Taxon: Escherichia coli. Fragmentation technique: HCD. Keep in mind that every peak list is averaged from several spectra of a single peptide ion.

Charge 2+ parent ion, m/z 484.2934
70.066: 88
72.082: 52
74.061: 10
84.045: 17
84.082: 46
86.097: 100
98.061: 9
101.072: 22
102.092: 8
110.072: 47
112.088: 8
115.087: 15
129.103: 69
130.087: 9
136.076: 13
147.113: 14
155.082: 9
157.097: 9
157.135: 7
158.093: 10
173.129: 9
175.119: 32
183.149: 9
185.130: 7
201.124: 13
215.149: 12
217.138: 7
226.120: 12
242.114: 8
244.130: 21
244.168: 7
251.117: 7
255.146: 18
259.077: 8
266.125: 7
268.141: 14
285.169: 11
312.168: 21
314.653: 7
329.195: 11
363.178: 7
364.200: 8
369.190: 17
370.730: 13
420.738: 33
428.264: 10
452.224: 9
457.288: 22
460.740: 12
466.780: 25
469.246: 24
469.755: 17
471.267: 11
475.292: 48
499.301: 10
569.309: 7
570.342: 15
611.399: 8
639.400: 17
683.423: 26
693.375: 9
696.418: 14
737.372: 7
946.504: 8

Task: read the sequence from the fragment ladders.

Since the precursor at m/z 484.2934 has charge 2+, its neutral mass is 966.572 Da.

y series read C-terminus first; origin at water plus a proton (19.018):
y1 175.119: +156.101 = R
y3 329.195: +154.076 = possibly G + P (order not shown)
y4 428.264: +99.069 = V
y5 499.301: +71.037 = A
y6 570.342: +71.041 = A
y7 683.423: +113.081 = L/I
From the last y ion to the whole peptide (MH+): 284.16 = possibly Q + R (order not shown)

b ions read from the N-terminal end; the starting point is a proton (1.007):
b2 285.169: +284.162 = possibly Q + R (order not shown)
b(n) 639.400: +354.231 = a stretch that the mass alone does not identify
b(n) 696.418: +57.018 = G
Going from the last b ion to the whole peptide (MH+ minus water): 253.15 = possibly P + R (order not shown)

From b 696.418, y 175.119 and the neutral mass: 97.05 = P

The steps fix [gap 284.162]LAAVGPR, where a mass stands for residues that they leave open. Each L may be isoleucine.

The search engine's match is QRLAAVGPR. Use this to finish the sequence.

QR accounts for the 284.162 gap (calc. 284.160).
Whole peptide: calculated 966.572 Da, measured 966.572.

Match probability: 0.99
Marked peaks: 175.119: y1 | 329.195: y3 | 428.264: y4 | 499.301: y5 | 570.342: y6 | 683.423: y7 | 285.169: b2 | 639.400: b6 | 696.418: b7 | 158.093: y1-NH3 | 255.146: y2-NH3 | 312.168: y3-NH3 | 268.141: b2-NH3 | 101.072: a1 | 611.399: a6 | 475.292: prec-H2O 2+ | 129.103: internal VG-CO | 155.082: internal GP | 157.097: internal VG | 157.135: internal LA-CO | 185.130: internal LA | 70.066: imm(P) | 72.082: imm(V) | 84.045: imm(Q-NH3) | 86.097: imm(L/I) | 112.088: imm(R-NH3)